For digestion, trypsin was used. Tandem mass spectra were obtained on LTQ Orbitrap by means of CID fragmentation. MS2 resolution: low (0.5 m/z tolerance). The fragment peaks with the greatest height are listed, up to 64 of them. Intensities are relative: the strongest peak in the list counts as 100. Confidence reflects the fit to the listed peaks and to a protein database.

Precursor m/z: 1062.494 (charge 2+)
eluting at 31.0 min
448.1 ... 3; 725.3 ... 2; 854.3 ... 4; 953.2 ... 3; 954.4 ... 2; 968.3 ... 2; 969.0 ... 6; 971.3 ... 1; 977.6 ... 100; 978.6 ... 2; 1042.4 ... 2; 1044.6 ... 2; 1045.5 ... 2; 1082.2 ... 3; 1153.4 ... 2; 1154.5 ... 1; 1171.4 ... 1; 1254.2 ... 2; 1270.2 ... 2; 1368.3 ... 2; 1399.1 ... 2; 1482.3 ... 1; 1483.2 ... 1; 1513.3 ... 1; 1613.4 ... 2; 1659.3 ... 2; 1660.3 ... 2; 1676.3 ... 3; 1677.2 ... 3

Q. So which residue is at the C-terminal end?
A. It is lysine (K).

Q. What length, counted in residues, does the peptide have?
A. Residue count: 20.

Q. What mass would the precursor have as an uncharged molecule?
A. From (m/z − 1.00728) × 2 we get 2122.973 Da.

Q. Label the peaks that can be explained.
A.
448.1 y(4)+
725.3 y(6)+ +NY
854.3 y(7)+ +E
1082.2 y(9)+ +EV
977.6 y(18)++
971.3 b(10)+
1042.4 b(11)+ +A
1171.4 b(12)+ +E
1270.2 b(13)+ +V

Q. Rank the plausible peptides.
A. GIPGGEMNNTAEVENYPGFK
Match confidence: 99%
Also possible: none close

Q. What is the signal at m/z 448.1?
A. It is y(4)+ at m/z 448.1: the last 4 residues (PGFK), charge 1+.

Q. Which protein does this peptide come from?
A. Thioredoxin reductase (C8U37_106132, A0A2T5IMF8), residues 39 to 58.

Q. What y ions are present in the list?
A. y4, y6, y7, y9 and y18.